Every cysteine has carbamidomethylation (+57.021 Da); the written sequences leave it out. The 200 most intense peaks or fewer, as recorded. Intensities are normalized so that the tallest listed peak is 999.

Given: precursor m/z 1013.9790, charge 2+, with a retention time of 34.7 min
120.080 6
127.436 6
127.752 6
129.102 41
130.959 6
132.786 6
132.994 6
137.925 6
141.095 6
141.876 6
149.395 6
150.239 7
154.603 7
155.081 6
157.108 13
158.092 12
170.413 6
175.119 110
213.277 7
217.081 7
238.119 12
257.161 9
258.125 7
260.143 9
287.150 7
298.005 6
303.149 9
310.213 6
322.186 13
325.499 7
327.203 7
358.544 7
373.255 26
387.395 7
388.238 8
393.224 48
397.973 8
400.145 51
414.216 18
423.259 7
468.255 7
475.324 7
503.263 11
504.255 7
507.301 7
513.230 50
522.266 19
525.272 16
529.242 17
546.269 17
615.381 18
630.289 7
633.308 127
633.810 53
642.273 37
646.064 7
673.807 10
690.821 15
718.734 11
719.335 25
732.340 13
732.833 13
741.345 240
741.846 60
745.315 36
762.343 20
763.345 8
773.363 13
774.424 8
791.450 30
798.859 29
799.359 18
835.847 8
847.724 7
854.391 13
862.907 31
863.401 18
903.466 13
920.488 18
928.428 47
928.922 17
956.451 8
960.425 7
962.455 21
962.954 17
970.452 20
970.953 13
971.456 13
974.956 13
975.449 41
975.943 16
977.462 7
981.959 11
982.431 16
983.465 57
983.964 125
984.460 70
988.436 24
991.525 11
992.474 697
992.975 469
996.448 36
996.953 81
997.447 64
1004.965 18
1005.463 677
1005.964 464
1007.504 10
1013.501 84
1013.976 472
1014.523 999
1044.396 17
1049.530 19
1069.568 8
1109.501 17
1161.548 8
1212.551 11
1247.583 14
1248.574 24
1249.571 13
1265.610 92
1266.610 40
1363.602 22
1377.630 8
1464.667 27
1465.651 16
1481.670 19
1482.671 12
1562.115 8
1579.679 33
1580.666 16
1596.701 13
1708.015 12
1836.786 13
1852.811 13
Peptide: [Carbamyl]-KMKDTDSEEEIREAFR
Conf.: 99%
Modifications: carbamylation on the N-terminus; Chemical formula: C83H135N25O32S; Theoretical neutral mass: 2025.9426 Da; Precursor mass error: +0.4 ppm; Backbone bonds with an ion: 13 of 15
Peak assignments:
120.08 → immonium F
157.11 → y1-H2O+
158.09 → y1-NH3+
175.12 → y1+
217.08 → internal-DT
260.14 → internal-MK
303.15 → b2+
322.19 → y2+
393.22 → y3+
414.22 → b3-NH3+
504.26 → y4-H2O+
522.27 → y4+
525.27 → y8++
529.24 → b4-NH3+
546.27 → b4+
630.29 → b5-NH3+
633.31 → y10++
633.81 → y10++ M+1
690.82 → y11++
732.34 → y12-H2O++
741.35 → y12++
741.85 → y12++ M+1
745.32 → b6-NH3+
762.34 → b6+
763.35 → b6+ M+1
774.42 → y6-NH3+
791.45 → y6+
798.86 → y13++
799.36 → y13++ M+1
854.39 → y14-NH3++
862.91 → y14++
903.47 → y7-NH3+
920.49 → y7+
928.43 → y15++
928.92 → y15++ M+1
1004.97 → p-H2O++
1005.46 → p-NH3++
1005.96 → p-NH3++ M+1
1013.98 → p++
1049.53 → y8+
1161.55 → y9-NH3+
1248.57 → y10-NH3+
1249.57 → y10-NH3+ M+1
1265.61 → y10+
1266.61 → y10+ M+1
1363.60 → y11-NH3+
1464.67 → y12-NH3+
1481.67 → y12+
1482.67 → y12+ M+1
1579.68 → y13-NH3+
1596.70 → y13+

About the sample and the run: The sample material stems from Homo sapiens. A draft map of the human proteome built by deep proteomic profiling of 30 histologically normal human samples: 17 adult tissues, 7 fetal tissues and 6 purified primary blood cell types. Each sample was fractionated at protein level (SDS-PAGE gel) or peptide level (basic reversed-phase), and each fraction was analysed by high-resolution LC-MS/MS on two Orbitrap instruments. The sample: clinical group: histologically normal; time: fetal; material: testis; extract: basic reversed-phase peptide fractionation; method: basic reversed-phase fractionation, LTQ Orbitrap Elite; fraction: 06. Digest: trypsin. Precursors were fragmented using HCD.